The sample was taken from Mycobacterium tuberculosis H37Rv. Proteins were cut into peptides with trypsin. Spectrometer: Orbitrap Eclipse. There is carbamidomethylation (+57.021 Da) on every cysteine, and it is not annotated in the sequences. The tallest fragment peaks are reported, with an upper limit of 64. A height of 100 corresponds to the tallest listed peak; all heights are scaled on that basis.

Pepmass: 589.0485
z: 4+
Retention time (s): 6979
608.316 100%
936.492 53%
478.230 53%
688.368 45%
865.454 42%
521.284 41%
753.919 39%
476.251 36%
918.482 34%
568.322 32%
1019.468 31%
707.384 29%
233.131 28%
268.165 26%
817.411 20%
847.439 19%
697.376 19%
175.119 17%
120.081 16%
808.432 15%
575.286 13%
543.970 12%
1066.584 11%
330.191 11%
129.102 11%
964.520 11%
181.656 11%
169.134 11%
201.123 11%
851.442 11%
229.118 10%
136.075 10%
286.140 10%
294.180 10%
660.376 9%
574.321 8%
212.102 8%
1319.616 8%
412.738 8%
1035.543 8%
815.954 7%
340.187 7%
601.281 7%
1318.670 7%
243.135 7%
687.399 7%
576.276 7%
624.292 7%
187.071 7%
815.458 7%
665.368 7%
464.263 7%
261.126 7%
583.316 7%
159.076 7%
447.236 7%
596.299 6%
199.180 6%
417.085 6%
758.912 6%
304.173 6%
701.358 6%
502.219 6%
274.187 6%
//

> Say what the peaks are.
immonium Y 136.08
internal GT 159.08
y1 175.12
internal DA 187.07
internal TV 201.12
internal DI 229.12
internal LE 243.14
y2 274.19
internal DAV 286.14
internal PLE 340.19
y3-NH3 447.24
y3 464.26
b4 478.23
y4 521.28
b5 575.29
y5 608.32
b11 2+ 624.29
a6 660.38
b6 688.37
y6 707.38
y7 808.43
b7 817.41
y8-H2O 847.44
y8 865.45
y9-H2O 918.48
y9 936.49
b9 1019.47

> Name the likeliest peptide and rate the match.
KYDAPLESDIDAVAGTVSGW[Trp->Kynurenin]VR - 0.90

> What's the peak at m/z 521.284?
m/z 521.284, ion y4, the last 4 residues (GWVR), charge 1+.